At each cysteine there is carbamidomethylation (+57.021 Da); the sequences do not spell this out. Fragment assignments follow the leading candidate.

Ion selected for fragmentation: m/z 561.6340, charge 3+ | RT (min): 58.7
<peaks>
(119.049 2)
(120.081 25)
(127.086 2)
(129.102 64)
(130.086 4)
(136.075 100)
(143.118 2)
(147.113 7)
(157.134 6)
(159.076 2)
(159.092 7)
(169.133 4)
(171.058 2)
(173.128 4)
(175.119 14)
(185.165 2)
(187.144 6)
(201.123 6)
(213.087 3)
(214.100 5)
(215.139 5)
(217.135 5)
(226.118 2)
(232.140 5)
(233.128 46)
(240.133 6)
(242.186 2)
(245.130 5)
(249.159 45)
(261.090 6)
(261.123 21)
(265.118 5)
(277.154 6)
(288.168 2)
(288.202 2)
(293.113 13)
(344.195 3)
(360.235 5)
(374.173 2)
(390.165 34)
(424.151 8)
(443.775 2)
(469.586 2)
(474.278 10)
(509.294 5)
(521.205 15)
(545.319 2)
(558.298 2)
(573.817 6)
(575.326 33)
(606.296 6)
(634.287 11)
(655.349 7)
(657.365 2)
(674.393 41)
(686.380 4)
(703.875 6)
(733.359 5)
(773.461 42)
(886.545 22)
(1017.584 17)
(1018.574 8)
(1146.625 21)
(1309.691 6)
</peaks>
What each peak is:
175.119	y1 +R
232.140	y2 +G
360.235	y3 +K
474.278	y4 +N
575.326	y5 +T
288.168	y5²⁺
674.393	y6 +V
773.461	y7 +V
886.545	y8 +L
443.775	y8²⁺
1017.584	y9 +M
509.294	y9²⁺
1146.625	y10 +E
573.817	y10²⁺
1309.691	y11 +Y
655.349	y11²⁺
703.875	y12²⁺ +P
469.586	y12³⁺
277.154	b2 +IY
558.298	y5-NH3
657.365	y6-NH3
249.159	a2
173.128	int VT-CO
201.123	int VT
217.135	int ML-CO
233.128	int YP-CO
245.130	int ML
261.090	int EM
261.123	int YP
265.118	int YE-CO
293.113	int YE
374.173	int EML
390.165	int PYE
424.151	int YEM
521.205	int PYEM
634.287	int PYEML
733.359	int PYEMLV
136.075	imm(Y)
Peptide call: IYPYEMLVVTNKGR - very strong
Modifications: none
Molecular formula: C77H123N19O21S
Theoretical neutral mass: 1681.8862 Da
Cleavages seen: 12 of 13
Protein match: Dematin (DMTN, Q08495)
Position in protein: 342-355
Species: Homo sapiens

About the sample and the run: Species of origin: Homo sapiens. Recorded for this sample: clinical group: rheumatoid arthritis; material: CD14+ monocytes; method: LC-MS/MS Q Exactive. Enzymatic digestion was performed using trypsin. Fragmentation was done with HCD.